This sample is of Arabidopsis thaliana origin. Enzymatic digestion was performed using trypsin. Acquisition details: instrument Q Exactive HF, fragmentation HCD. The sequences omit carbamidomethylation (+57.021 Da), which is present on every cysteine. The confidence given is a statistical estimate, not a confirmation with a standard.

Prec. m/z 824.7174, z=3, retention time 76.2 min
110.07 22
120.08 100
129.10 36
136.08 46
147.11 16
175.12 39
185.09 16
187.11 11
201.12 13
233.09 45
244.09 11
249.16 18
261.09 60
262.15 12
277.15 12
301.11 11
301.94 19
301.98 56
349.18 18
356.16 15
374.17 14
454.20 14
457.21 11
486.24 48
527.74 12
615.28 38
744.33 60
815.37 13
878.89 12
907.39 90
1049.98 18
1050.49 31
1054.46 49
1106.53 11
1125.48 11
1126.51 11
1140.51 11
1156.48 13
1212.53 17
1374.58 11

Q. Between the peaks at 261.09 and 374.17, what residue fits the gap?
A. Subtraction gives 113.08, which matches the residue mass of leucine or isoleucine (L/I) (113.08).

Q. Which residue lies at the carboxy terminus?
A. Arginine, symbol R.

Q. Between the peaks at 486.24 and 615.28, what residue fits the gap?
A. Gap 129.04: glutamate (E), residue mass 129.04.

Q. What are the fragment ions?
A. 110.07: Imm-H, 120.08: Imm-F, 136.08: Imm-Y, 175.12: y1, 233.09: a2, 261.09: b2, 262.15: y2, 349.18: y3, 356.16: b3-H2O, 374.17: b3, 454.20: y7 2+, 457.21: b4-H2O, 486.24: y4, 527.74: y8 2+, 615.28: y5, 744.33: y6, 878.89: y15 2+, 907.39: y7, 1049.98: y18 2+, 1050.49: y18 2+ isotope, 1054.46: y8, 1106.53: y19 2+, 1140.51: b20-H2O 2+, 1212.53: y10

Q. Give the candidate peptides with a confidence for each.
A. EMLTQLDKETASAFYEEHSSR (0.99)

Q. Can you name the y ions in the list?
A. y1, y2, y3, y4, y5, y6, y7, y8, y10, y15, y18 and y19.